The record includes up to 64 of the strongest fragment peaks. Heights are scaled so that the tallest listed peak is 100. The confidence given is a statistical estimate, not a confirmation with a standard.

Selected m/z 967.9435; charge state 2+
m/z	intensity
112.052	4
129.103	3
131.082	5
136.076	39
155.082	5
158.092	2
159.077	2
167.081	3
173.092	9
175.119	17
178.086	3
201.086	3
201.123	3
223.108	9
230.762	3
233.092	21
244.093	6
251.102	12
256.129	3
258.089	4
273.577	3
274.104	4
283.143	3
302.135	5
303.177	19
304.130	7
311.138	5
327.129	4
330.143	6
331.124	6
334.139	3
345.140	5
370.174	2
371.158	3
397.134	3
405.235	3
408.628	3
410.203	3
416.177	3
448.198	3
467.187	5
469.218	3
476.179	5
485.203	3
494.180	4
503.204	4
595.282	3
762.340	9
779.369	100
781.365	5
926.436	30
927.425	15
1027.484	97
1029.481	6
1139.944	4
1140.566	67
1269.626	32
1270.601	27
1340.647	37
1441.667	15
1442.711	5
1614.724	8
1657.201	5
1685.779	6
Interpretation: YSAGDTAEITFPSYEGAR, 99%
Theoretical neutral mass: 1933.8694 Da
Error: +1.6 ppm
Cleavages seen: 9 of 17
Source protein: Alpha-2-macroglobulin domain-containing protein (TPE_2584, S6A540)
Protein positions: 1004-1021
Ion assignments:
* 779.37 = y7
* 1027.48 = y9
* 1140.57 = y10
* 136.08 = imm(Y)
* 1340.65 = y12
* 926.44 = y8
* 233.09 = b2-H2O
* 303.18 = y3
* 175.12 = y1
* 251.10 = b2
* 762.34 = y7-NH3
* 173.09 = internal-TA
* 223.11 = a2
* 304.13 = b3-H2O
* 331.12 = internal-SAGD
* 244.09 = internal-AGD
* 476.18 = b5-H2O
* 155.08 = internal-TA-H2O
* 345.14 = internal-AGDT
* 302.14 = internal-TAE
* 131.08 = internal-SA-CO
* 274.10 = internal-GDT
* 595.28 = y5
* 201.09 = internal-AE
* 159.08 = internal-SA
* 158.09 = y1-NH3

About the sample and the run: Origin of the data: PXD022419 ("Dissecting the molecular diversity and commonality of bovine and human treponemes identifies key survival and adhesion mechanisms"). Conditions of this sample: organism: Treponema pedis; material: cell pellet. The enzyme used for digestion was trypsin. The instrument in this experiment was Q Exactive.